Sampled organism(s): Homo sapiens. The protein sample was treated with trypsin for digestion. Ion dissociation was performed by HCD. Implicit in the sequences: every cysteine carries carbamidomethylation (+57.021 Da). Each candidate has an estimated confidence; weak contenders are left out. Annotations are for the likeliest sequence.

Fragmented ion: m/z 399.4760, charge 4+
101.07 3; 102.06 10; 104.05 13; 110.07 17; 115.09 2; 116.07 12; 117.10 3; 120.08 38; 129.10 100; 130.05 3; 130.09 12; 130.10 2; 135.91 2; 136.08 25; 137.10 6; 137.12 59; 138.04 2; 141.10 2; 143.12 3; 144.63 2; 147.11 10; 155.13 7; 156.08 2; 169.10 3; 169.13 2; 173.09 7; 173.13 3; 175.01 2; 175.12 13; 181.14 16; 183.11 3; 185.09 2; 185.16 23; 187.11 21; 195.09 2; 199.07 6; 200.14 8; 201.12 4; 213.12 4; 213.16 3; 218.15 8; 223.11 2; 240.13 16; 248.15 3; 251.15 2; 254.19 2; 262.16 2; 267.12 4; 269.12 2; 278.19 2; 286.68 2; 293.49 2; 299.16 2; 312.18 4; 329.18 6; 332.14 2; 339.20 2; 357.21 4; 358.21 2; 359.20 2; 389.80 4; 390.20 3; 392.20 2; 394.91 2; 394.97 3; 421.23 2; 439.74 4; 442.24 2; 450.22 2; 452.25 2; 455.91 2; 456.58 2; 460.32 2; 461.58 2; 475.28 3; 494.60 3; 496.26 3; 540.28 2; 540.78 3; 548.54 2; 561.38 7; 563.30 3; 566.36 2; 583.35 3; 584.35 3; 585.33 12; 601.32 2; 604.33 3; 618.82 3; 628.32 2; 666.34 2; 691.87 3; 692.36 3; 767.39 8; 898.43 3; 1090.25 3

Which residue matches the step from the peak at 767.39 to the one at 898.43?
The spacing of 131.04 matches methionine (M), whose residue mass is 131.04.

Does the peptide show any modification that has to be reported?
Nope.

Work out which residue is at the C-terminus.
Lysine, i.e. K.

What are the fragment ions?
y1 +K 147.11, y2 +A 218.15, y4 +KE 475.28, y5 +E 604.33, y6 +Y 767.39, y7 +M 898.43, y9++ +KV 563.30, y11++ +KE 691.87, y11+++ 461.58, y12+++ +V 494.60, b2 +LV 213.16, b5+++ +KEK 200.14, y1-H2O 129.10, y1-NH3 130.09, y2-NH3 201.12, y3-H2O 329.18, y10-H2O++ 618.82, a2 185.16, parent-H2O++++ 394.97, VKE-H2O internal 339.20, VKE internal 357.21, immonium E 102.06, immonium M 104.05, immonium Y 136.08

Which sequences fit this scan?
LVKEKVMYEKEAK (very strong)